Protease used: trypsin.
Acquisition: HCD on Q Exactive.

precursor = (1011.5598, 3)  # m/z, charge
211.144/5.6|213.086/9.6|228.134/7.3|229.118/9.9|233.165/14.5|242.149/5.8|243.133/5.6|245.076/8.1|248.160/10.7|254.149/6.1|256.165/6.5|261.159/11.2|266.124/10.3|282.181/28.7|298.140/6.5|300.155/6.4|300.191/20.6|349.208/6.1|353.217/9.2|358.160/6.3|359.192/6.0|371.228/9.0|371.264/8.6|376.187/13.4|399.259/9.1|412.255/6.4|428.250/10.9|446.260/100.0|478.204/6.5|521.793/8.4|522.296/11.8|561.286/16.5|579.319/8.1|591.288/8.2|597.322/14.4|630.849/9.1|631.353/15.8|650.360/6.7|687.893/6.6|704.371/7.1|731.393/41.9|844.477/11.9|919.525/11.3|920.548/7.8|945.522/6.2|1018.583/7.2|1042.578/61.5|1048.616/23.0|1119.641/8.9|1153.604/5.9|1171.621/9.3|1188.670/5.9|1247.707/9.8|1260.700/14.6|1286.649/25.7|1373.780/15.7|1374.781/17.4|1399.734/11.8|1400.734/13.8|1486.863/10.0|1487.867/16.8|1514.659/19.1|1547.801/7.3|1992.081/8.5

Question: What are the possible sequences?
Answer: VSLVASLIHQPDILFLDEPTIGLDPTTK
Probability: 99%
Other possibilities: nothing close

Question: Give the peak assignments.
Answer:
y4: 446.260
y10: 1042.578
y7: 731.393
b3-H2O: 282.181
y12: 1286.649
b10: 1048.616
b3: 300.191
b13 M+1: 1374.781
b14 M+1: 1487.867
y5: 561.286
b13: 1373.780
b12: 1260.700
int(LF-CO): 233.165
int(PTIGLD): 597.322
y13 M+1: 1400.734
int(FLD): 376.187
y8: 844.477
y13: 1399.734
int(LF): 261.159
y4-H2O: 428.250
y2: 248.160
int(HQ): 266.124
b14: 1486.863
int(DI): 229.118
int(PD): 213.086
y11: 1171.621
b4: 399.259
b12(2+): 630.849
int(SLVA): 371.228
a4: 371.264
y10(2+): 521.793
int(DE): 245.076
b9: 920.548
int(HQPD): 478.204
int(PTT): 300.155
int(LDE): 358.160
y9: 945.522
y3: 349.208
y11-H2O: 1153.604

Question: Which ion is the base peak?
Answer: m/z 446.260 is assigned as y4, that is, the last 4 residues (PTTK), charge 1+.

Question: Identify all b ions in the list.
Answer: b3, b4, b9, b10, b12, b13 and b14.

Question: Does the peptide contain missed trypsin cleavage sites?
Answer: No site was missed.

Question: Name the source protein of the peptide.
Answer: Daunorubicin ABC transporter ATP-binding protein (DNK57_03815, A0A842YKS2, Methanothermobacter thermautotrophicus), residues 144 to 171 (not unique: other genes encoding it, 1).